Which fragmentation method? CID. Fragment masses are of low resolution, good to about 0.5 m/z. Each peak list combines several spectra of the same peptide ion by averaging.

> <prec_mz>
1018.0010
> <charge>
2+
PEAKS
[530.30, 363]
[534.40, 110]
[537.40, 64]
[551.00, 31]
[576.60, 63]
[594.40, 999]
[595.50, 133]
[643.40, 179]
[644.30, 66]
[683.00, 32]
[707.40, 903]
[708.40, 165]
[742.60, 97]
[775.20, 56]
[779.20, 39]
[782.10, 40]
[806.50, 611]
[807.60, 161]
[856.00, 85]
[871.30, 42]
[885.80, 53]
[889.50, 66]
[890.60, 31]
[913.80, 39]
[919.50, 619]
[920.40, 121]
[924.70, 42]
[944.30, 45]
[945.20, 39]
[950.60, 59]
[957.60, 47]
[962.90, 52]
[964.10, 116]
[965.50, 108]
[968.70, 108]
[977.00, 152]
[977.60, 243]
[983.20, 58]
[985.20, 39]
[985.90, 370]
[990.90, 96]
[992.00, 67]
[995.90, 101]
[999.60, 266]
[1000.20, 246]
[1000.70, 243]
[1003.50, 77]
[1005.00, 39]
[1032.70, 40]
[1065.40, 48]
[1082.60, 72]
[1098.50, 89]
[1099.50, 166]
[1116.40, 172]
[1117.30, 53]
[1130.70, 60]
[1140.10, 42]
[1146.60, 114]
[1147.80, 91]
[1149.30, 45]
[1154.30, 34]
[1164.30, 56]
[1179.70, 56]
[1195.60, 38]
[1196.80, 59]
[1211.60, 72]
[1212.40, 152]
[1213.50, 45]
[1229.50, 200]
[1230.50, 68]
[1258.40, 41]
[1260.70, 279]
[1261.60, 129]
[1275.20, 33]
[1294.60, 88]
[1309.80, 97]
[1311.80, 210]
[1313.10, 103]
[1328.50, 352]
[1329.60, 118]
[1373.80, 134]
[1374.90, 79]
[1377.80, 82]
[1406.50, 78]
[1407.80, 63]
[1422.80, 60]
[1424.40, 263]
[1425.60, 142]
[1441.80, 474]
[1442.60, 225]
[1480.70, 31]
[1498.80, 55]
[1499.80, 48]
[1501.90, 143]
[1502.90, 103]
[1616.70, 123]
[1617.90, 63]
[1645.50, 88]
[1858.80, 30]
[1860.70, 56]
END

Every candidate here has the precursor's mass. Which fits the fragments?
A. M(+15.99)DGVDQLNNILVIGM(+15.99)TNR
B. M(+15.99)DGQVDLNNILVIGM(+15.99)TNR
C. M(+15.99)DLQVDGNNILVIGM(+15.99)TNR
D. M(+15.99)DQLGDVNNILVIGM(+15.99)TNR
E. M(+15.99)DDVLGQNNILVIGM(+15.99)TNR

The answer is A. b and y ions matched: 23 for A, 20 for B, 19 for C, 19 for D and 19 for E.

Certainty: 0.99
Peak labels:
mz,ion
537.40,y(4)
594.40,y(5)
707.40,y(6)
806.50,y(7)
919.50,y(8)
1032.70,y(9)
1146.60,y(10)
1260.70,y(11)
1373.80,y(12)
1501.90,y(13)
889.50,b(8)
1003.50,b(9)
1116.40,b(10)
1229.50,b(11)
1328.50,b(12)
1441.80,b(13)
1498.80,b(14)
742.60,y(13)-H2O^2
871.30,b(8)-H2O
1098.50,b(10)-H2O
1099.50,b(10)-NH3
1211.60,b(11)-H2O
1480.70,b(14)-H2O
595.50,y(5) iso1
708.40,y(6) iso1
807.60,y(7) iso1
890.60,b(8) iso1
920.40,y(8) iso1
1117.30,b(10) iso1
1230.50,b(11) iso1
1261.60,y(11) iso1
1329.60,b(12) iso1
1374.90,y(12) iso1
1499.80,b(14) iso1
1502.90,y(13) iso1